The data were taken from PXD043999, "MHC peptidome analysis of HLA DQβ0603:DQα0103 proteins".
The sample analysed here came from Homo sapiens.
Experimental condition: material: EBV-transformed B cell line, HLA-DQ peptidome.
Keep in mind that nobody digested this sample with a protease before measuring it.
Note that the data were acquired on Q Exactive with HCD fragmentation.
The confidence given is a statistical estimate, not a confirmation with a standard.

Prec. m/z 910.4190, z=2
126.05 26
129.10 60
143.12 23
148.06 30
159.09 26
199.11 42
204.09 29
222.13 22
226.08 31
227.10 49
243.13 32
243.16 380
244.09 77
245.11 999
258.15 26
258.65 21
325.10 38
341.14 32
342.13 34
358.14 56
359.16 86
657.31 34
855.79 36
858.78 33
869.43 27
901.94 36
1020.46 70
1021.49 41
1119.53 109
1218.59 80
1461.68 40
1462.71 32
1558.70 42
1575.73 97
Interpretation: KEWTTTTGDVVNENPE, 90%
Precursor mass error: -2.1 ppm; Cleavages seen: 7 of 15; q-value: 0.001; From protein: Soluble calcium-activated nucleotidase 1 (CANT1, Q8WVQ1); Position in protein: 231-246
What each peak is: 148.06 y1+, 159.09 Imm-W, 226.08 internal NE-H2O, 227.10 y2-H2O+, 244.09 internal NE, 245.11 y2+, 258.15 b2+, 341.14 y3-H2O+, 342.13 y3-NH3+, 358.14 internal NEN, 359.16 y3+, 1020.46 b9+, 1119.53 b10+, 1218.59 b11+, 1461.68 b13+, 1558.70 b14-NH3+, 1575.73 b14+